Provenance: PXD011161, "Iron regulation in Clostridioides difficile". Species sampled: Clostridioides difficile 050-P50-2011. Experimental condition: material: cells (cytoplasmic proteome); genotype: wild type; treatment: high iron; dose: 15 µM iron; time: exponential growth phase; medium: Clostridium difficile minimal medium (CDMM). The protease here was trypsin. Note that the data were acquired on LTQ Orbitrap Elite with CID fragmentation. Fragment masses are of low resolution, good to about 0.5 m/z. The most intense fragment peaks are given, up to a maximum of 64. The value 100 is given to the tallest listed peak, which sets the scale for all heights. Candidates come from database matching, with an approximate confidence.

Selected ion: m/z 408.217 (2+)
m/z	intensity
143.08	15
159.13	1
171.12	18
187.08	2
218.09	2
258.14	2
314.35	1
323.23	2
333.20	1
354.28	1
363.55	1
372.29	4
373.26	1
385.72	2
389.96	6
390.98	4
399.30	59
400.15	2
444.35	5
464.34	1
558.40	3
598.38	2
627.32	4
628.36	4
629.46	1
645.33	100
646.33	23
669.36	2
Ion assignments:
ion	m/z
a2	143.08
b2	171.12
y2	218.09
b3	258.14
b4	372.29
b4 isotope	373.26
p-H2O++	399.30
y4	444.35
y5	558.40
y6-H2O	627.32
y6-NH3	628.36
y6-NH3 isotope	629.46
y6	645.33
y6 isotope	646.33
Candidate: AVSNPEAK - near certain
Modifications: none
Molecular formula: C34H58N10O13
Theoretical neutral mass: 814.4185 Da
Bonds covered: 4 of 7
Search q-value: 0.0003